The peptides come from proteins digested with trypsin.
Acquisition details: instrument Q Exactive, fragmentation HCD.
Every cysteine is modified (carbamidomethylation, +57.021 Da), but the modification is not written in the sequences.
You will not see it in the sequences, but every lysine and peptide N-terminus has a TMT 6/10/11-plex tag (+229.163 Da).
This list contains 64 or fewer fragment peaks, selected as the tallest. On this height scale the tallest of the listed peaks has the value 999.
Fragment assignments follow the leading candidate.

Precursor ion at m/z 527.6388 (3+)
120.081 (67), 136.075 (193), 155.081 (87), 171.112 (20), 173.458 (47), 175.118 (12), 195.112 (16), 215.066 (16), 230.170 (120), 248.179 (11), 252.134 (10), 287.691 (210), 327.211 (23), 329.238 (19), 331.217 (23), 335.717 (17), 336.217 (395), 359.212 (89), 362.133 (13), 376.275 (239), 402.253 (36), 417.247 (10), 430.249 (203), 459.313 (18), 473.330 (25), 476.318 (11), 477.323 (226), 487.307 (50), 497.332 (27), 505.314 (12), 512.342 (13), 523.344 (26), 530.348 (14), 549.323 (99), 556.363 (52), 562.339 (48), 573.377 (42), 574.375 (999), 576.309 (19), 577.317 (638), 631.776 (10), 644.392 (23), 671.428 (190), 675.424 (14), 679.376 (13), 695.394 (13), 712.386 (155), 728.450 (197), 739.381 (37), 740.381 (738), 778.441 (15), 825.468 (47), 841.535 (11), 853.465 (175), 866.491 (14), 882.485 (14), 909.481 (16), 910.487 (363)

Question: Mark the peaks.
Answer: 120.08: imm(F) | 136.08: imm(Y) | 155.08: internal-GP | 171.11: internal-LG | 195.11: internal-PP | 230.17: cleaved tag | 252.13: internal-GPP | 287.69: y3(2+) | 327.21: y4-H2O(2+) | 331.22: a1 | 336.22: y4(2+) | 359.21: b1 | 376.28: y1 | 402.25: a2 | 430.25: b2 | 459.31: y2-H2O | 477.32: y2 | 549.32: a3 | 556.36: y3-H2O | 574.38: y3 | 577.32: b3 | 671.43: y4 | 712.39: a4 | 728.45: y5 | 740.38: b4 | 825.47: a5 | 841.54: y6 | 853.47: b5 | 882.49: a6 | 910.49: b6

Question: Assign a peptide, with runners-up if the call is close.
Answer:
1. EAFYLGPPTK (confident, 99%)